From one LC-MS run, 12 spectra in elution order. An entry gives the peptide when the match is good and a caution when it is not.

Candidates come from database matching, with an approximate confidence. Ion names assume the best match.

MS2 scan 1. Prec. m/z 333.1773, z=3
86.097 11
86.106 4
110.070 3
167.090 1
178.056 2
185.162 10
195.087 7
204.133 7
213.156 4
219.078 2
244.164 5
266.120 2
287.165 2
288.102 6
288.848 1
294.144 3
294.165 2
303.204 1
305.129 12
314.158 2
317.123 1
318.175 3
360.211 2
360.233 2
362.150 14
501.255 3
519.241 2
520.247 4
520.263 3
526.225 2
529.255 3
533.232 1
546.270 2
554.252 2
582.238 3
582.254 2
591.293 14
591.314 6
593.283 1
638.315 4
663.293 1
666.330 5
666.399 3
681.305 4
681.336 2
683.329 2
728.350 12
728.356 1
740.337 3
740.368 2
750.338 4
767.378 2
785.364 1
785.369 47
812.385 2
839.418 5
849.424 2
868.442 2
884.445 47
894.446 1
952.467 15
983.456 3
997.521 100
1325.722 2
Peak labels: no ion series assigned
Interpretation: no reliable match
Neutral mass: 996.510 Da

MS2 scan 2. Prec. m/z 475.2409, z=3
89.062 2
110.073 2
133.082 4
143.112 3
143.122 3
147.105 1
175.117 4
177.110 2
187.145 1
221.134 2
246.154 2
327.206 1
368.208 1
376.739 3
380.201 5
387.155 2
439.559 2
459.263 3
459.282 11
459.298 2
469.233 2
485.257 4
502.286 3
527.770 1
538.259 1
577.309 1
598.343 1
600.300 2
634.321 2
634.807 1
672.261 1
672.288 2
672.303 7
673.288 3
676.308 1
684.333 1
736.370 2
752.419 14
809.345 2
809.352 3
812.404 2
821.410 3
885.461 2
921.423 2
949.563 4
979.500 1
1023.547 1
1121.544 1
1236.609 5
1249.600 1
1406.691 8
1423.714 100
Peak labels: 752.419 -> y6+, 175.117 -> y1+, 485.257 -> y4-NH3+, 809.352 -> b6+, 502.286 -> y4+, 110.073 -> imm(H), 469.233 -> precursor-H2O+++, 672.288 -> b5+, 1121.544 -> y9-NH3+, 368.208 -> y6-NH3++, 1023.547 -> y8+, 598.343 -> y5-NH3+, 1249.600 -> b10+
Interpretation: (+57.02)-IDDRDHLGNRR (moderate)
Neutral mass: 1422.701 Da

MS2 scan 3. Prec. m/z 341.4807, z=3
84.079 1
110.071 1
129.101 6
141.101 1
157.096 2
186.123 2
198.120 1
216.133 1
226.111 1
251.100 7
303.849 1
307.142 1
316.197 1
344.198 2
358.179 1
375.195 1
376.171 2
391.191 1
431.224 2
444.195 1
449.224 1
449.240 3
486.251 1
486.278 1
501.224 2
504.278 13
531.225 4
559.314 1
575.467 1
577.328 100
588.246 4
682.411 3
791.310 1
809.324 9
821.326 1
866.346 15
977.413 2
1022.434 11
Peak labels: 866.346 -> y6+, 1022.434 -> precursor+, 129.101 -> a2+, 588.246 -> y4+, 157.096 -> b2+, 501.224 -> y3+, 84.079 -> imm(K-NH3), 307.142 -> y2+, 110.071 -> imm(H)
Interpretation: GVDYSH(+57.02)C(+57.02)K (very low) / (+57.02)-GVDYSHC(+57.02)K (very low)
Neutral mass: 1021.420 Da

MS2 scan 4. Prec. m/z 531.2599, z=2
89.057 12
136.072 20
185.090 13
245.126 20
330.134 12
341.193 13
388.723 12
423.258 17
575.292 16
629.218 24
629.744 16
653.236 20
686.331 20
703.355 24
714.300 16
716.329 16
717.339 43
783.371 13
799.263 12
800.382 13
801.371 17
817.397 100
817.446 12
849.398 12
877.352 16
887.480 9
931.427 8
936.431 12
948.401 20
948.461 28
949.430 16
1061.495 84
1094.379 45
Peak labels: 817.397 -> y6+, 703.355 -> y5+, 686.331 -> y5-NH3+, 575.292 -> y4+, 341.193 -> y2+, 800.382 -> y6-NH3+, 931.427 -> y7-NH3+
Interpretation: IMNQAYH(+57.02)K (moderate)
Neutral mass: 1060.505 Da

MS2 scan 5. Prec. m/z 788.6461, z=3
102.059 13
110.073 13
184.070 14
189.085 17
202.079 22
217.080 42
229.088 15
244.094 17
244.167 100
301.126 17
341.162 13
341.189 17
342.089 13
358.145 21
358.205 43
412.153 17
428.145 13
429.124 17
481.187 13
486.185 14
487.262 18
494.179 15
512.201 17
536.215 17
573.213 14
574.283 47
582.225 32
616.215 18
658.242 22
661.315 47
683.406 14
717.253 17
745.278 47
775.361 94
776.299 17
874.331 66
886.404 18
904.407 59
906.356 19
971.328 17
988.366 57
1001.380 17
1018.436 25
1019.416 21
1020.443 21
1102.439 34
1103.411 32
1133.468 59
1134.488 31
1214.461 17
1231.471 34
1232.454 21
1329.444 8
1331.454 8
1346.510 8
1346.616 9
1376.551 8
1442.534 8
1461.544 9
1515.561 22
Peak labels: 244.167 -> y2+, 775.361 -> y7+, 874.331 -> b7+, 904.407 -> y8+, 1133.468 -> y10+, 988.366 -> b8+, 574.283 -> y5+, 661.315 -> y6+, 745.278 -> b6+, 358.205 -> y3+, 217.080 -> b2+, 1102.439 -> b9+, 1231.471 -> b10+, 582.225 -> b5+, 1019.416 -> y9+, 886.404 -> y8-H2O+, 189.085 -> a2+, 244.094 -> EN internal, 486.185 -> b8-NH3++, 110.073 -> imm(H), 428.145 -> b4-NH3+, 1376.551 -> y12+, 1442.534 -> b12-H2O+
Interpretation: TDNNHYENNENN(+0.98)ENSSENPK (low) / TDNNHYENNEN(+0.98)NENSSENPK (very low) / TDNNHYENN(+0.98)ENNENSSENPK (very low) / TDNNHYENNENNENSSENPK as its M+1 isotope (very low)
Neutral mass: 2362.916 Da

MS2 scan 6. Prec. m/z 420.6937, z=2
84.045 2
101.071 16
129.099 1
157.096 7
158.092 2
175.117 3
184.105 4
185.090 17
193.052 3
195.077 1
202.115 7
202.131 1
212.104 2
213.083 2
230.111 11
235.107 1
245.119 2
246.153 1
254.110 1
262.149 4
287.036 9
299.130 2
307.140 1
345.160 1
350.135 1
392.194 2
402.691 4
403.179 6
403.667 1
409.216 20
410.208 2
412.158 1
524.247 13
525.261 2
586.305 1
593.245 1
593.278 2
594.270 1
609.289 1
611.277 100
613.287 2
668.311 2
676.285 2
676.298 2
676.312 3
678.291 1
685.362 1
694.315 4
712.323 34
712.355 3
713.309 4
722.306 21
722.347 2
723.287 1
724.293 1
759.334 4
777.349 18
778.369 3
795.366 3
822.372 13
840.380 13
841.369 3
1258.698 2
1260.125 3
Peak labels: no ion series assigned
Interpretation: no reliable match
Neutral mass: 839.373 Da

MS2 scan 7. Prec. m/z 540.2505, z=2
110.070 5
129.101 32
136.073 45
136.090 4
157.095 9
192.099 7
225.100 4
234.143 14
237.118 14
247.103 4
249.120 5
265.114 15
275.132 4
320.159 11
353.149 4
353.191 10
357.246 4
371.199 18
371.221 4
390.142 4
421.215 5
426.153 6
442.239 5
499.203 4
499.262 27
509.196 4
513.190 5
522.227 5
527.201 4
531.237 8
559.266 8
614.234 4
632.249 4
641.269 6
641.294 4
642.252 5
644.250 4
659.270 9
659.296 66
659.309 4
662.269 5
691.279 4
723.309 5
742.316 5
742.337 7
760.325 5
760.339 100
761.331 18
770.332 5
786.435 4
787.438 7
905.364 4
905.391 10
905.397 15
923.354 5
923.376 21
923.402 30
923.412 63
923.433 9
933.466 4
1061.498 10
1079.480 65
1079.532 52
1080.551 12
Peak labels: 760.339 -> y7+, 659.296 -> y6+, 136.073 -> imm(Y), 129.101 -> a2+, 923.402 -> y8+, 499.262 -> y5+, 371.199 -> y3+, 234.143 -> y2+, 320.159 -> b3+, 353.191 -> y3-H2O+, 905.391 -> y8-H2O+, 157.095 -> b2+, 531.237 -> precursor-H2O++, 742.337 -> y7-H2O+, 426.153 -> C(+57.02)GAH internal, 110.070 -> imm(H), 421.215 -> b4+, 442.239 -> y4+, 225.100 -> HS internal, 691.279 -> b7-H2O+, 390.142 -> TC(+57.02)GA internal
Interpretation: GVYTC(+57.02)GAHSK (very high)
Elemental formula: C45H70N14O15S | Error: -0.1 ppm | Matched intensity: 48% | Neutral mass: 1078.486 Da

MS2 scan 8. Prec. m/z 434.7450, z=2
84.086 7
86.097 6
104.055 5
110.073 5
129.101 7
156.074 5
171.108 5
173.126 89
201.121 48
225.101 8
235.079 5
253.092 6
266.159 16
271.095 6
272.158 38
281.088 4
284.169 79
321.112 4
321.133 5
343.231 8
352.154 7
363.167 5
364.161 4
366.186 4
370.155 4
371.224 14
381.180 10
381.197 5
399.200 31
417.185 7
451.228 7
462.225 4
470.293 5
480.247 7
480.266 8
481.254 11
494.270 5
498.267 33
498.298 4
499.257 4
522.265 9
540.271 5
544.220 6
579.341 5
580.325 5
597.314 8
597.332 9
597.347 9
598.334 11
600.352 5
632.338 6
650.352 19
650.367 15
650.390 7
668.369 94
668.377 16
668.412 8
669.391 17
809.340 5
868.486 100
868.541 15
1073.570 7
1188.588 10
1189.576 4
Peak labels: 868.486 -> precursor+, 668.369 -> y6+, 173.126 -> a2+, 284.169 -> y2+, 201.121 -> b2+, 272.158 -> b3+, 498.267 -> y4+, 399.200 -> y3+, 266.159 -> y2-H2O+, 371.224 -> b4+, 597.332 -> y5+, 343.231 -> a4+, 451.228 -> VVN(+0.98)H internal, 129.101 -> y1-H2O+, 86.097 -> imm(L/I), 253.092 -> N(+0.98)H internal, 470.293 -> b5+, 110.073 -> imm(H)
Interpretation: SLAVVN(+0.98)HK (very high)
Elemental formula: C38H65N11O12 | Error: -6.9 ppm | Matched intensity: 64% | Neutral mass: 867.475 Da

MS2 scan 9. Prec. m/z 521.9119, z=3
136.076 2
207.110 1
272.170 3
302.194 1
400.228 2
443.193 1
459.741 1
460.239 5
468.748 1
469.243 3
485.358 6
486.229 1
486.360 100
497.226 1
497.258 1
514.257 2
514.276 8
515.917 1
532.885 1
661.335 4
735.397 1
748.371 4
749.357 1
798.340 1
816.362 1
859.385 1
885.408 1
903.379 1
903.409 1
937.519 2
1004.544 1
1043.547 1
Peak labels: 514.276 -> y4+, 661.335 -> y5+, 748.371 -> y6+, 272.170 -> y2+, 400.228 -> y3+, 136.076 -> imm(Y), 515.917 -> precursor-H2O+++, 816.362 -> b7+, 443.193 -> b8-H2O++, 903.409 -> b8+, 798.340 -> b7-H2O+
Interpretation: (+57.02)-YKHDGGTSFNQPR (very low) / YKH(+57.02)DGGTSFNQPR (very low)
Neutral mass: 1562.714 Da

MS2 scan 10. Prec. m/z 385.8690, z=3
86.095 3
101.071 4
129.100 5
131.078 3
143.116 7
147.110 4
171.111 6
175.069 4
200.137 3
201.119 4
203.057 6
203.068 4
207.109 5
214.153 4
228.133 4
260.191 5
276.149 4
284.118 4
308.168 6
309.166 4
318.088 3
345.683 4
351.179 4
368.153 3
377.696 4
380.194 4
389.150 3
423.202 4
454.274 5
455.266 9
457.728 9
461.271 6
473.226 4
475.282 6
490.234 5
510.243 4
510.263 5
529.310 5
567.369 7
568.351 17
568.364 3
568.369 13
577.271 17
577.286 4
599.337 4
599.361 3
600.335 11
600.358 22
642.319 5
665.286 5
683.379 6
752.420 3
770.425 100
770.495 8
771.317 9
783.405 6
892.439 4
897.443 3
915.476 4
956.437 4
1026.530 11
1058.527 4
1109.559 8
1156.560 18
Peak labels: no ion series assigned
Interpretation: none found
Neutral mass: 1154.585 Da

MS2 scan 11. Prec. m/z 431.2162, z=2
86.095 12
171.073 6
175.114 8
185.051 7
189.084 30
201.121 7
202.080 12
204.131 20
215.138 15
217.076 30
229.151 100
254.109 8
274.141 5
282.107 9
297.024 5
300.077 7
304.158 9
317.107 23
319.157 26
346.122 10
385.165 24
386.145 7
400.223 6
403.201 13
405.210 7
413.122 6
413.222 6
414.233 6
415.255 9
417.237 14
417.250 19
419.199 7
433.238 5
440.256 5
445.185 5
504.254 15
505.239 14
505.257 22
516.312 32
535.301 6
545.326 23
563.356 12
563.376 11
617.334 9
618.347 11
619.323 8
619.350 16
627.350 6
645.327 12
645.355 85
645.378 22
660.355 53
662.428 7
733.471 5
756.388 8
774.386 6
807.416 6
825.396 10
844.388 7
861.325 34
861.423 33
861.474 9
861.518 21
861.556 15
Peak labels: 645.355 -> y5+, 861.423 -> precursor+, 516.312 -> y4+, 189.084 -> a2+, 417.250 -> y3+, 86.095 -> imm(L/I), 346.122 -> b3+, 304.158 -> y2+, 756.388 -> y6-H2O+, 627.350 -> y5-H2O+, 400.223 -> y3-NH3+, 774.386 -> y6+, 445.185 -> b4+
Interpretation: SEEVLER (moderate)
Neutral mass: 860.418 Da

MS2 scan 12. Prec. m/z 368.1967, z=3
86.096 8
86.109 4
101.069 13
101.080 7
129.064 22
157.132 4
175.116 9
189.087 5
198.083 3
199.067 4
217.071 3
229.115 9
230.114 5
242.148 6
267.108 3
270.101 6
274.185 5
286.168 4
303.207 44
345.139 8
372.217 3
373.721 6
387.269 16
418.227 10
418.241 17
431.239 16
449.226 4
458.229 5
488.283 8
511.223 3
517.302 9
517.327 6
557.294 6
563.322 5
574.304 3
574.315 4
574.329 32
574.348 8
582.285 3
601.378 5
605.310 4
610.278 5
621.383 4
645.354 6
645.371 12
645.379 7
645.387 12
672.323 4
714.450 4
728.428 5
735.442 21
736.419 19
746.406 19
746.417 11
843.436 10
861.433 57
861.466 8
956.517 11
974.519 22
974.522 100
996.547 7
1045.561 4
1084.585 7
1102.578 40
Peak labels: 974.522 -> y9+, 861.433 -> y8+, 1102.578 -> precursor+, 574.329 -> y5+, 129.064 -> b2+, 418.241 -> y3+, 101.069 -> a2+, 645.371 -> y6+, 956.517 -> y9-H2O+, 746.417 -> y7+, 843.436 -> y8-H2O+, 175.116 -> y1+, 517.302 -> y4+, 345.139 -> DTAG internal, 86.096 -> imm(L/I), 242.148 -> b3+, 557.294 -> y5-NH3+, 458.229 -> b5+, 230.114 -> TAG internal, 1045.561 -> y10+
Interpretation: GALDTAGVN(+0.98)KR (very high)
Elemental formula: C45H79N15O17 | Error: -8.7 ppm | Matched intensity: 52% | Neutral mass: 1101.568 Da

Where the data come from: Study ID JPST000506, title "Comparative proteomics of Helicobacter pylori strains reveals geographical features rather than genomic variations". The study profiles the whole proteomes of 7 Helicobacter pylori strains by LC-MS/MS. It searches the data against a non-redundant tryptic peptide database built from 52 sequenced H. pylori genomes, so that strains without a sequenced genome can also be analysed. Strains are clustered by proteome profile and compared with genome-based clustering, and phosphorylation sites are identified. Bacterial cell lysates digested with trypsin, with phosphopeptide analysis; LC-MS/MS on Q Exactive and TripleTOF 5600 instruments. Sample conditions: organism: Helicobacter pylori. Protease: trypsin.